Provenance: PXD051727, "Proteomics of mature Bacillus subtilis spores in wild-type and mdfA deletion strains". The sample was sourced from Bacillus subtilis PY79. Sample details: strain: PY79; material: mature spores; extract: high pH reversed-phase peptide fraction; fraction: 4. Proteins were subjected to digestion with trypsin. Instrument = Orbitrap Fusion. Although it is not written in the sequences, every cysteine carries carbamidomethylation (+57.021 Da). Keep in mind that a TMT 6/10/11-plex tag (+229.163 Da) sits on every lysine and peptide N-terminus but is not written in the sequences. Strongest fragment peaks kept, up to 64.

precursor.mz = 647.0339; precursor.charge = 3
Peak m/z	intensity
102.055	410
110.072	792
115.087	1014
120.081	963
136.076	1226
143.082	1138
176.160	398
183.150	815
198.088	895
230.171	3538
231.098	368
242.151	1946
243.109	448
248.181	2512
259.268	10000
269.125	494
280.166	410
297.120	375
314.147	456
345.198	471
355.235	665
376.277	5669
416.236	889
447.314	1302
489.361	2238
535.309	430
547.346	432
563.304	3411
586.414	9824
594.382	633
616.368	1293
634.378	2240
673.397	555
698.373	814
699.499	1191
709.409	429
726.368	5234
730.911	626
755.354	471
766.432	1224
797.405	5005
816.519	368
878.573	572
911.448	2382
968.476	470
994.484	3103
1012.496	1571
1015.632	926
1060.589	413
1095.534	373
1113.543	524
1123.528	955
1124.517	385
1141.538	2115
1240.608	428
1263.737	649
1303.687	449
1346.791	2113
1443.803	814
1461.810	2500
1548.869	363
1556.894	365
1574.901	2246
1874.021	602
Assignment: DAFYANTEVIPLK - 0.99
PTMs: only the fixed ones; Elemental formula: C85[13C]8H145N17[15N]2O25; Calculated mass: 1938.0868 Da; Mass error: -3.6 ppm; Intensity explained: 54%; Cleavages seen: 12 of 12; Protein: Arginine decarboxylase (speA, P21885); Position in protein: 412-424; Protein's organism: Bacillus subtilis; Neutral mass: 1938.080 Da
Peak annotations:
ion	m/z
y(1)	376.28
y(2)	489.36
y(3)	586.41
y(4)	699.50
b(1)	345.20
b(2)	416.24
b(3)	563.30
b(4)	726.37
b(5)	797.41
b(6)	911.45
b(7)	1012.50
b(8)	1141.54
b(9)	1240.61
b(7)-H2O	994.48
b(8)-H2O	1123.53
b(8)-NH3	1124.52
a(3)	535.31
a(4)	698.37
a(8)	1113.54
internal-TE	231.10
imm(E)	102.06
imm(F)	120.08
imm(Y)	136.08
tag ion	230.17